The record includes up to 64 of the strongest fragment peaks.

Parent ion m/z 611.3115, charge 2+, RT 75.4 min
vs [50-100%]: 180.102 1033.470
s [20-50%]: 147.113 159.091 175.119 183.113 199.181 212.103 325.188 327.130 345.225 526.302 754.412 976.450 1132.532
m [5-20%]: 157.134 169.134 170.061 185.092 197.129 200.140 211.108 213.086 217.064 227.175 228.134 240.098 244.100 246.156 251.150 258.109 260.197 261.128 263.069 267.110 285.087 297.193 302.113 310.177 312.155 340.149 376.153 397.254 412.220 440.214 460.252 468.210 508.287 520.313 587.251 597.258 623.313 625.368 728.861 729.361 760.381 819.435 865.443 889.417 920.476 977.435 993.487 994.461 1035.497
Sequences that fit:
1) [-17.0265]-QVEQEVEHLK: very high, 99%
Modified residues: cyclisation to pyroglutamate on the N-terminus
Error: +3.9 ppm
Cleavages seen: 8 of 9
Neutral mass: 1220.608 Da
Order taken from the database: Q1-V2
Ions assigned: y1 = 147.113, y2 = 260.197, y3 = 397.254, y4 = 526.302, y5 = 625.368, y6 = 754.412, b2 = 211.108, b3 = 340.149, b4 = 468.210, b5 = 597.258, y4-H2O = 508.287, y7-NH3 = 865.443, a2 = 183.113, a3 = 312.155, a4 = 440.214
Probably co-isolated: IM[+15.9949]DPNIVGSEHYDVAR (3+, m/z 611.29): y1 = 175.119, y2 = 246.156, b2 = 261.128, y3 = 345.225, b3 = 376.153, y4 = 460.252, b5 = 587.251, y5 = 623.313, y7 = 889.417, y8 = 976.450, y9 = 1033.470

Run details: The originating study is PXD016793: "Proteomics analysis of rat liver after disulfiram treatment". The specimen is from Rattus norvegicus. Sample conditions: strain: Sprague-Dawley; material: liver; treatment: disulfiram; dose: 100 mg/kg body weight; medium: standard diet; time: 12 weeks. The digest was prepared with trypsin. Which instrument and fragmentation? Q Exactive and HCD.